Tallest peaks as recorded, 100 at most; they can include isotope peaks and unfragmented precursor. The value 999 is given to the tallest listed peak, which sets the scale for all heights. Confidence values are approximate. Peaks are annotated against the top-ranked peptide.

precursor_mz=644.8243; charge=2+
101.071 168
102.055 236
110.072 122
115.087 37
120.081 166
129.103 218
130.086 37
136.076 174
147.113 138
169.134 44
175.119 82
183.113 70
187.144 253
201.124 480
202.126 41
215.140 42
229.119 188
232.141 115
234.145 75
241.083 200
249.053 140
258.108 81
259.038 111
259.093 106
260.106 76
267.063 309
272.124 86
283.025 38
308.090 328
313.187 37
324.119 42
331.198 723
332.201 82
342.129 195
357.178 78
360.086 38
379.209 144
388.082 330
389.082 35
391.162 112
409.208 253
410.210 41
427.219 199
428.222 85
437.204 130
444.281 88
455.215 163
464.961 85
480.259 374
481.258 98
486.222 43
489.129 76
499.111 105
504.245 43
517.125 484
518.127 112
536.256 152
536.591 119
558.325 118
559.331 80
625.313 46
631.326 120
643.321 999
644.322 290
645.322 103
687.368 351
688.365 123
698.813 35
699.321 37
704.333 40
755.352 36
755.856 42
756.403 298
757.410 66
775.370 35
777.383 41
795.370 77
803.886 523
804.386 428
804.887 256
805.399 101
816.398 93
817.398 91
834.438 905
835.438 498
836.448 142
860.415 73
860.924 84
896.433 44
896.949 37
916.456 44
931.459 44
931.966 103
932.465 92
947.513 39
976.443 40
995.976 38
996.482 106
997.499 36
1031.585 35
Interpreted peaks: {"101.071": "Q immonium", "102.055": "E immonium", "120.081": "F immonium", "129.103": "y1-H2O", "130.086": "y1-NH3", "147.113": "y1", "234.145": "y2", "241.083": "b2", "313.187": "y3-H2O", "324.119": "b3-H2O", "331.198": "y3", "332.201": "y3+i", "342.129": "b3", "357.178": "internal ENL", "391.162": "internal FEN", "409.208": "y7-NH3^2", "427.219": "a4", "428.222": "a4+i", "437.204": "b4-H2O", "444.281": "y4", "455.215": "b4", "504.245": "internal IFEN", "558.325": "y5", "559.331": "y5+i", "687.368": "y6", "834.438": "y7", "835.438": "y7+i", "836.448": "y7+2i", "947.513": "y8"}
Ranking:
1) (pyro)-QETIFENLPSK (0.99)
Modifications: cyclisation to pyroglutamate on the N-terminus
Error: -0.5 ppm
Explained intensity: 36%
Bonds covered: 9 of 10
Precursor neutral mass: 1287.634 Da

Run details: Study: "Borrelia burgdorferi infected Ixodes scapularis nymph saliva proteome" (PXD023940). Experimental condition: organism: Ixodes scapularis; material: saliva. Digestion protease: trypsin. Acquired on Q Exactive.